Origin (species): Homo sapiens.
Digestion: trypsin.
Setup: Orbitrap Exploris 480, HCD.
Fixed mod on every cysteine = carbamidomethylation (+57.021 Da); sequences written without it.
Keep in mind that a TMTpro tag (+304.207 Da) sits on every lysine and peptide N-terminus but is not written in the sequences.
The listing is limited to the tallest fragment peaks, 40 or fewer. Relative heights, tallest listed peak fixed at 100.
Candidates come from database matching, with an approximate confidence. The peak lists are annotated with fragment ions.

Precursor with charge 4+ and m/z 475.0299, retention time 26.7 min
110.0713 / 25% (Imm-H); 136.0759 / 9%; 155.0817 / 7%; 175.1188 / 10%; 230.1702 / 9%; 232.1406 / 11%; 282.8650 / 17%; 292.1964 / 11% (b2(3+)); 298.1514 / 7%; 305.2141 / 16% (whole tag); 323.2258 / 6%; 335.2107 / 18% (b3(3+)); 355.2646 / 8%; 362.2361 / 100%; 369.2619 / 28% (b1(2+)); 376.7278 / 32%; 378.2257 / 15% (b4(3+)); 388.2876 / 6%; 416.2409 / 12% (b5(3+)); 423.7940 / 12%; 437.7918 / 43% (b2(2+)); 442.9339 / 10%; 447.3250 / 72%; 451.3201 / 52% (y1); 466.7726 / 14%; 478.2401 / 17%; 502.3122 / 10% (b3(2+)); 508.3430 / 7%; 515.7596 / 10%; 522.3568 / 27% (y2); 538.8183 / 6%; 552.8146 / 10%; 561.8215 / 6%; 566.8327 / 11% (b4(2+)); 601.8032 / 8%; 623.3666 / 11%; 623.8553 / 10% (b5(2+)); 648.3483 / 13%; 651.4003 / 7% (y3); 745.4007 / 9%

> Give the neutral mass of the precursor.
Subtract 1.00728 from the m/z and multiply the result by 4: 1896.090 Da.

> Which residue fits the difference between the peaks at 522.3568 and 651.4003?
Gap: 129.0435 | Match: glutamate (E) | Residue mass: 129.0426

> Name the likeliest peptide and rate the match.
KHEENEAK
Confidence: 0.99

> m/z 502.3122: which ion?
mz=502.3122; ion=b3(2+); description=the first 3 residues (KHE), charge 2+

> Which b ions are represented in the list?
b1, b2, b3, b4 and b5.

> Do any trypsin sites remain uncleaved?
n = 1; after K1.